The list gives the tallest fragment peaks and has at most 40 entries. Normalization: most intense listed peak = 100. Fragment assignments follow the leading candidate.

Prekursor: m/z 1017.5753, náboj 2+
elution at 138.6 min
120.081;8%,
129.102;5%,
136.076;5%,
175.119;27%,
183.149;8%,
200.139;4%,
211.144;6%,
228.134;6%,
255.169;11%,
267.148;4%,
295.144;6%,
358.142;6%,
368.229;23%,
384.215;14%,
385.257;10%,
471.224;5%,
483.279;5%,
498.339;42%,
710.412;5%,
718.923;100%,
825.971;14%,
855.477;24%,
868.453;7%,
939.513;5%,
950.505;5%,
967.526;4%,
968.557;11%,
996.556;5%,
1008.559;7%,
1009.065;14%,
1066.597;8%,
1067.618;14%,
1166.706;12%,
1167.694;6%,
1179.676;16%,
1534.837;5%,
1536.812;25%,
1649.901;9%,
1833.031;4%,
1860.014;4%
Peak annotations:
ion	m/z
y1 +R	175.119
y3 +PI	385.257
y4 +L	498.339
y7 +PME	855.477
y8 +L	968.557
y9 +V	1067.618
y10 +V	1166.706
y12 2+ +NR	718.923
y14 2+ +VD	825.971
b2 +[Formyl]-LL	255.169
b3 +E	384.215
b4 +V	483.279
b7 +DNR	868.453
b8 +V	967.526
b9 +V	1066.597
b10 +L	1179.676
b13 +PME	1536.812
b14 +L	1649.901
b16 +PI	1860.014
y3-NH3	368.229
y12-NH3 2+	710.412
y13-NH3	1534.837
b8-NH3	950.505
prec-H2O 2+	1008.559
prec-NH3 2+	1009.065
int. LP-CO	183.149
int. LP	211.144
int. PME	358.142
int. LPME	471.224
Best hit: [Formyl]-LLEVDNRVVLPMELPIR
How sure: probable
Lower-ranked matches: none
Elemental formula: C91H156N24O26S
Precursor mass error: +0.8 ppm
Share of listed intensity explained: 89%
Bond coverage: 11 of 16
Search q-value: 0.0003
Observed mass: 2033.136 Da

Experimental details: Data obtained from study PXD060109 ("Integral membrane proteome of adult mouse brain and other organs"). The analysed material came from Mus musculus. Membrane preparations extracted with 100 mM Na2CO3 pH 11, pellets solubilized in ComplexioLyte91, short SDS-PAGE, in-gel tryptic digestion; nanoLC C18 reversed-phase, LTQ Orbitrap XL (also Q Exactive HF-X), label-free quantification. Sample conditions: genotype: wild type; material: heart; extract: integral membrane fraction (carbonate-extracted); time: adult. The protease used was trypsin.